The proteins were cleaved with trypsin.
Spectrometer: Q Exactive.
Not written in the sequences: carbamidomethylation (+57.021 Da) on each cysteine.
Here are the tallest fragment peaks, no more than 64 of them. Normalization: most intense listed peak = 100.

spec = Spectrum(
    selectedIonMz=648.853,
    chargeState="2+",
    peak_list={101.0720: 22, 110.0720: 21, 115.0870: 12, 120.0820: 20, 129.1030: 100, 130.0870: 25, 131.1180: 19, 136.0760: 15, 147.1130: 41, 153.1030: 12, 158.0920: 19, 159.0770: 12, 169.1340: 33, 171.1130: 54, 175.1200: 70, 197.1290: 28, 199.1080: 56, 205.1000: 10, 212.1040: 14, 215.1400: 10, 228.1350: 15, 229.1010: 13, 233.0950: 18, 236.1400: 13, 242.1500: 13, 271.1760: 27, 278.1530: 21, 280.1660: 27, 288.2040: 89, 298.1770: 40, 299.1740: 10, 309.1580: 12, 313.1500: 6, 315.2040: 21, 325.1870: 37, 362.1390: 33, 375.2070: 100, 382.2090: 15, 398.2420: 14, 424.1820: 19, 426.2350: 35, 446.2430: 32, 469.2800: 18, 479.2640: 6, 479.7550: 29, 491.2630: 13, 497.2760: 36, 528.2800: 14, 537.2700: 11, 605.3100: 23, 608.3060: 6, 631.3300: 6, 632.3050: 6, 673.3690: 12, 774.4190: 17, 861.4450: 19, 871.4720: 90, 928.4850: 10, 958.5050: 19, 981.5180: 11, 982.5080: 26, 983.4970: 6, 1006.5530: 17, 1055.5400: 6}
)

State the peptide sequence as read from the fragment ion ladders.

The neutral mass is 1295.691 Da for the 2+ precursor at m/z 648.853.

The y series is read from the C-terminus and starts from water plus a proton (19.018):
y1 147.1130: +128.0952 = K
y2 278.1530: +131.0400 = M
y3 375.2070: +97.0540 = P
y4 446.2430: +71.0360 = A
y ion 673.3690: +227.1260 = a gap (could be A + R, or L/I + N, or Q + V, in either order)
y ion 774.4190: +101.0500 = T
y ion 871.4720: +97.0530 = P
The gap from the last y ion to the whole peptide (MH+) is 425.23, which corresponds to an unresolved gap

b series (read from the N-terminus; start 1.007, a proton):
b2 199.1080: +198.1007 = a gap (could be P + T, in either order)
b3 298.1770: +99.0690 = V
b4 426.2350: +128.0580 = Q

Result: [198.1007]VQPT[227.1260]APMK, incomplete where a mass is shown.

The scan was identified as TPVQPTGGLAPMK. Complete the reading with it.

TP accounts for the 198.1007 gap (calc. 198.100).
GGL accounts for the 227.1260 gap (calc. 227.127).
The peptide's calculated mass is 1295.691 Da.

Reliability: 99%
Fragment assignments: 101.0720 (Imm-Q), 129.1030 (y1-H2O), 130.0870 (y1-NH3), 147.1130 (y1), 171.1130 (a2), 199.1080 (b2), 228.1350 (int(GGL)), 242.1500 (int(GLA)), 278.1530 (y2), 280.1660 (b3-H2O), 298.1770 (b3), 299.1740 (int(GGLA)), 313.1500 (int(PTGG)), 325.1870 (int(PVQ)), 375.2070 (y3), 398.2420 (a4), 426.2350 (b4), 446.2430 (y4), 491.2630 (y10-H2O 2+), 497.2760 (int(PTGGLA)), 673.3690 (y7), 774.4190 (y8), 871.4720 (y9), 981.5180 (y10-H2O), 982.5080 (y10-NH3)